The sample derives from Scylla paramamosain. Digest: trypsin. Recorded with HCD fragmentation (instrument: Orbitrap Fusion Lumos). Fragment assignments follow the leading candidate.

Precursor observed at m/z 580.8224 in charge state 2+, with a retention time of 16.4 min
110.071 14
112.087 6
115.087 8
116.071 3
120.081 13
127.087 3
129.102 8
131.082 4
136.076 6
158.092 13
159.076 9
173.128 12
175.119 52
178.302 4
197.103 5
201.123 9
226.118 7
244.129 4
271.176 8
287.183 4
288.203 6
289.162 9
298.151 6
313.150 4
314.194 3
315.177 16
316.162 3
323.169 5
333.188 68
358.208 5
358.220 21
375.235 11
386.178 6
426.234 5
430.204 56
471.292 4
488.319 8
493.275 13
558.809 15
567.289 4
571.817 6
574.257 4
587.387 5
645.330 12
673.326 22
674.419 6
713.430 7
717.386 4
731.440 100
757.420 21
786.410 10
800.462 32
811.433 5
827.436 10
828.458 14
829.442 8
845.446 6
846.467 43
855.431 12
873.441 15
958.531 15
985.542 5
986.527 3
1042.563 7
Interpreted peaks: 175.119 is y1 +R | 288.203 is y2 +I | 375.235 is y3 +S | 488.319 is y4 +I | 587.387 is y5 +V | 674.419 is y6 +S | 731.440 is y7 +G | 846.467 is y8 +D | 159.076 is b2 +TG | 315.177 is b3 +R | 430.204 is b4 +D | 574.257 is b6 +GS | 673.326 is b7 +V | 786.410 is b8 +I | 873.441 is b9 +S | 986.527 is b10 +I | 158.092 is y1-NH3 | 271.176 is y2-NH3 | 358.208 is y3-NH3 | 471.292 is y4-NH3 | 713.430 is y7-H2O | 828.458 is y8-H2O | 829.442 is y8-NH3 | 985.542 is y9-NH3 | 493.275 is y9-NH3^2+ | 1042.563 is y10-NH3 | 298.151 is b3-NH3 | 855.431 is b9-H2O | 131.082 is a2 | 287.183 is a3 | 645.330 is a7 | 845.446 is a9 | 958.531 is a10 | 571.817 is precursor-H2O^2+ | 173.128 is int(IS-CO) | 201.123 is int(IS) | 226.118 is int(GSV-H2O) | 244.129 is int(GSV) | 386.178 is int(GRDG) | 112.087 is imm(R-NH3)
Peptide: TGRDGSVISIR (99%)
PTMs: none
Calculated monoisotopic mass: 1159.6309 Da
Bonds covered: 9 of 10